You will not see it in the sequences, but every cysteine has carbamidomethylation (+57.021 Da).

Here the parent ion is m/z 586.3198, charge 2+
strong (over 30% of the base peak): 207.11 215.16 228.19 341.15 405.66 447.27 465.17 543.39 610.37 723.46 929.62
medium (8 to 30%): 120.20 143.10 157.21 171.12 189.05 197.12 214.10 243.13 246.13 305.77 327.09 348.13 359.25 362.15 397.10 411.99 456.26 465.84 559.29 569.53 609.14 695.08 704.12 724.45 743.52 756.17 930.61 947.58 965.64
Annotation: 120.20 [y1] | 207.11 [y2] | 929.62 [y8] | 465.17 [y8++] | 243.13 [b2] | 965.64 [b8] | 947.58 [b8-H2O] | 215.16 [a2] | 930.61 [y8 isotope]
Suggested sequence: ELPLRDQLST (secure, 99%)
Monoisotopic mass: 1170.6245 Da
Precursor mass error: +0.5 ppm
Share of listed intensity explained: 31%
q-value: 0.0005
Measured neutral mass: 1170.625 Da
Residues whose order the peaks leave open: E1-L2, P3-L8

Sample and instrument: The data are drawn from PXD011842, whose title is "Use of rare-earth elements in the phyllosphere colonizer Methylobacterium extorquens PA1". The sample derives from Methylorubrum extorquens PA1. Recorded for this sample: strain: PA1; material: bacterial cells. enzyme=trypsin. Measured on Orbitrap Fusion (HCD). Low-resolution MS/MS; allow 0.5 m/z on fragment masses.